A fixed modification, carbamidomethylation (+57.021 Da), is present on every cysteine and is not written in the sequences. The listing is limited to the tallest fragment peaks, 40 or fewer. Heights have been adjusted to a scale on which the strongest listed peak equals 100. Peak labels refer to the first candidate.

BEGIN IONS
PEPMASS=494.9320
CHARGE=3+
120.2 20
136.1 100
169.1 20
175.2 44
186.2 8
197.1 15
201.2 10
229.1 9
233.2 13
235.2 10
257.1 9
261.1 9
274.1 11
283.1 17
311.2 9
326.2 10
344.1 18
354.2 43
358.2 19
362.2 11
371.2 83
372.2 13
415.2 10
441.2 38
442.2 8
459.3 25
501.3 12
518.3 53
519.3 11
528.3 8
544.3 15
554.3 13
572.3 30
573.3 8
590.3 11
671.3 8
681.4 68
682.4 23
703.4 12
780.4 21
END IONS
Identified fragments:
y_1	175.2
y_2	274.1
y_3	371.2
y_3++	186.2
y_4	518.3
y_5	681.4
y_6	780.4
b_2	229.1
b_3	326.2
b_5	590.3
b_6	703.4
y_2-NH3	257.1
y_3-NH3	354.2
y_4-NH3	501.3
b_5-H2O	572.3
a_2	201.2
F immonium	120.2
Y immonium	136.1
y_3 isotope	372.2
y_4 isotope	519.3
b_5-H2O isotope	573.3
y_5 isotope	682.4
Suggested sequence: MPPYTIVYFPVR, 99%
Modified residues: none | Formula: C73H107N15O16S | Theoretical neutral mass: 1481.7741 Da | Share of listed intensity explained: 70% | Backbone bonds with an ion: 9 of 11 | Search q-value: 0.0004 | Neutral mass: 1481.774 Da | Residues whose order the peaks leave open: M1-P2, Y4-T5

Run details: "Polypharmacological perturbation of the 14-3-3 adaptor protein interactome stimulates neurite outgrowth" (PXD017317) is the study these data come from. Biological source: Rattus norvegicus. Conditions of this sample: material: cortical neuron lysate; time: 7 days in vitro; extract: GST-14-3-3 epsilon pull-down. Proteins were proteolysed with trypsin. The instrument in this experiment was Orbitrap Fusion. Fragment masses are of low resolution, good to about 0.5 m/z.